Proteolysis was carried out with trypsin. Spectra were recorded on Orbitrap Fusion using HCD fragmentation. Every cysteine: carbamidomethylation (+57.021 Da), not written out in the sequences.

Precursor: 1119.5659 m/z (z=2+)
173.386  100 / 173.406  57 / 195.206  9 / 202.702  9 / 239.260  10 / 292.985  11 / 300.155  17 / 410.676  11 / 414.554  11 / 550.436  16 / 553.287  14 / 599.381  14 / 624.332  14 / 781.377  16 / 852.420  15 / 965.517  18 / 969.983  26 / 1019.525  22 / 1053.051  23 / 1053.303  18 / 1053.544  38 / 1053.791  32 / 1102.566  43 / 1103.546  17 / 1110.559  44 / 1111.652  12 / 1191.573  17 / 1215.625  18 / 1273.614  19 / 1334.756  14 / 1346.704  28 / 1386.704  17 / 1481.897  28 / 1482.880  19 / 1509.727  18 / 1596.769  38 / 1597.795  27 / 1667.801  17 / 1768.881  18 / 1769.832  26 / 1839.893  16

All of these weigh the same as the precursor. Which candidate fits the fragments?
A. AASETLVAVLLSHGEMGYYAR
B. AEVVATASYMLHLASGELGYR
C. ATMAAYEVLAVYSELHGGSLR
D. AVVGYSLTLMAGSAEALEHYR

AEVVATASYMLHLASGELGYR, labeled B. The number of matched b and y ions is 0 for A, 16 for B, 0 for C and 0 for D.

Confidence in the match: secure
Peak labels:
300.155: b3
553.287: b6-H2O
624.332: b7-H2O
781.377: y7
852.420: y8
965.517: y9
969.983: y18++
1019.525: y19++
1102.566: y10
1110.559: parent-H2O++
1215.625: y11
1273.614: b12
1346.704: y12
1386.704: b13
1509.727: y13
1596.769: y14
1667.801: y15
1768.881: y16
1839.893: y17